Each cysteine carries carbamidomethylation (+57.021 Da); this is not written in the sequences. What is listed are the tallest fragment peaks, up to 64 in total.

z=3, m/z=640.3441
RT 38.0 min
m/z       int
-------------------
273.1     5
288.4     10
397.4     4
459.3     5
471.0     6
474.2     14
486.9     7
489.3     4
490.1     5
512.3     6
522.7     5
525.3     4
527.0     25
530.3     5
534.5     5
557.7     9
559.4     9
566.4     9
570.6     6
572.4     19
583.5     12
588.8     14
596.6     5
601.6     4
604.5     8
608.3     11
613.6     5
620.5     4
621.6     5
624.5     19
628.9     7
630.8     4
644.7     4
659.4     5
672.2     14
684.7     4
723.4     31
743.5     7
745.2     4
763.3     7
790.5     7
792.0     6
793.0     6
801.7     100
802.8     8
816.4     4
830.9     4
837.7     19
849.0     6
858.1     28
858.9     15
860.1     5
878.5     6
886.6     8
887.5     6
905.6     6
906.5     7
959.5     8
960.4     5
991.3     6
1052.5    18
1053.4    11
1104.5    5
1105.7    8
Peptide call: GFIGVEDNKTDAIEALVK (prob. 99%)
Modifications: none; Share of listed intensity explained: 42%; Cleavages seen: 8 of 17
Ion assignments:
559.4	y5+
743.5	y7+
959.5	y9+
723.4	y13++
801.7	y15++
858.1	y16++
572.4	y16+++
474.2	b5+
588.8	b11++
624.5	b12++
837.7	b16++

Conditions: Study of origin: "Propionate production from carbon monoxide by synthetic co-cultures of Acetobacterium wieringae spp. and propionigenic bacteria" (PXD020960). Species in the dataset: Acetobacterium wieringae and Anaerotignum neopropionicum DSM 3847. Recorded for this sample: strain: Acetobacterium wieringae strain JM + Anaerotignum neopropionicum DSM 3847; material: cell pellet; treatment: carbon monoxide with 20 mM acetate; medium: basal medium with 1 mM formate, 0.1 g/L yeast extract, 20 mM acetate, CO/N2/CO2 (50:30:20) headspace; time: day 15; extract: SDS lysate, in-gel trypsin digest; fraction: gel slice 2. enzyme=trypsin. Mass spectrometer LTQ Orbitrap, fragmentation CID. Fragment masses are of low resolution, good to about 0.5 m/z.